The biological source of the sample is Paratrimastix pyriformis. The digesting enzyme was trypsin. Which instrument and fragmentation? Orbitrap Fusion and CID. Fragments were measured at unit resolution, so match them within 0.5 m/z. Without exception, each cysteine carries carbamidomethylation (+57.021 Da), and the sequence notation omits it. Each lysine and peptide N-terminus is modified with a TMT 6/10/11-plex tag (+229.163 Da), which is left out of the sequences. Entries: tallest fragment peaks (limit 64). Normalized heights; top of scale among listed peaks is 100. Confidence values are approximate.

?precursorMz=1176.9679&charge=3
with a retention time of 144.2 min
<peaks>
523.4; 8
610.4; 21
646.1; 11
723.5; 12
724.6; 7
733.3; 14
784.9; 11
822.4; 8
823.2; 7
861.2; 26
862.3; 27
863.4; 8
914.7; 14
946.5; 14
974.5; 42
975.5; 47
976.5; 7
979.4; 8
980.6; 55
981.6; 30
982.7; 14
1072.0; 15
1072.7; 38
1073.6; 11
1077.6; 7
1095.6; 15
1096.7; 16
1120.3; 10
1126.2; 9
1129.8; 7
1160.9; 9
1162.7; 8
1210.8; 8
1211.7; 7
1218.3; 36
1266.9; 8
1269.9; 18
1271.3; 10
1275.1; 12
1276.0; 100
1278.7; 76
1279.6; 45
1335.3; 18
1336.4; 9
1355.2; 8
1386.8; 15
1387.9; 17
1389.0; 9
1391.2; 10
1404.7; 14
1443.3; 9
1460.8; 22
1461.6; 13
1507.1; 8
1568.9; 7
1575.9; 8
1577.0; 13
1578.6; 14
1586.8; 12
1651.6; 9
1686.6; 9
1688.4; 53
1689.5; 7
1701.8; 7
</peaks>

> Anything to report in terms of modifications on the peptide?
Negative.

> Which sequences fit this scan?
QCGASQIPSIDSVELFKDDGTVISFK
ID confidence: near certain, 99%

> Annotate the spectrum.
523.4 → y2
610.4 → y3
723.5 → y4
724.6 → y4 iso1
733.3 → b5
822.4 → y5
914.7 → y12^2
946.5 → a7
974.5 → b7
980.6 → y7
1072.0 → y15^2
1077.6 → y8-18
1095.6 → y8
1129.8 → y16^2
1210.8 → y9
1211.7 → y9 iso1
1275.1 → b19^2
1278.7 → y19^2
1386.8 → b11
1586.8 → y25^2
1701.8 → b14

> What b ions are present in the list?
b5, b7, b11, b14 and b19.

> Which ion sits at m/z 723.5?
The signal at m/z 723.5 corresponds to y4, namely the last 4 residues (ISFK), charge 1+.